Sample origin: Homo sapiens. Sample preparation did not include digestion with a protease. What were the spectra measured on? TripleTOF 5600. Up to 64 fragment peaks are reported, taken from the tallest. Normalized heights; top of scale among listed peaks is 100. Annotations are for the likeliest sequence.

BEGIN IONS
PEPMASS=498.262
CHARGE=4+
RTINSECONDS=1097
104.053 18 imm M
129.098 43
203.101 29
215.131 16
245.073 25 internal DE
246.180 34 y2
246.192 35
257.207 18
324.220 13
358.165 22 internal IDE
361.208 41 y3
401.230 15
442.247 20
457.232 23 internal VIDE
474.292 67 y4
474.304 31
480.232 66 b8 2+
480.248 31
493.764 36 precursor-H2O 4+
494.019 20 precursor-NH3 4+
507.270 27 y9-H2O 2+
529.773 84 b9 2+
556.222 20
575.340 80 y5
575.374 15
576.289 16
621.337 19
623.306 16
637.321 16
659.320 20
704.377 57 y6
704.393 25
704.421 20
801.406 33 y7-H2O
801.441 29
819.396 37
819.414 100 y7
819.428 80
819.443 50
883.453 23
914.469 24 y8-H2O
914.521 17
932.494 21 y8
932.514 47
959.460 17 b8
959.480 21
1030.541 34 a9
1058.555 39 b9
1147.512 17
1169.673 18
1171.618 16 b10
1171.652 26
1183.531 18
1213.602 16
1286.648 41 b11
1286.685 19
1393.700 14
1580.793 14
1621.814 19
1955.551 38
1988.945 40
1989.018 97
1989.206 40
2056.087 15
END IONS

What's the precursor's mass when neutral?
Multiplying (m/z − 1.00728) by 4 gives a neutral mass of 1989.019 Da.

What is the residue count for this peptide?
Peptide length = 17 residues.

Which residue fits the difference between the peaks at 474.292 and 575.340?
That is a gap of 101.048, so it matches threonine (T) (residue mass 101.048).

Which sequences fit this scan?
KNKVDENMVIDETLDVK (confidence 0.99)

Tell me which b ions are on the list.
b8, b9, b10 and b11.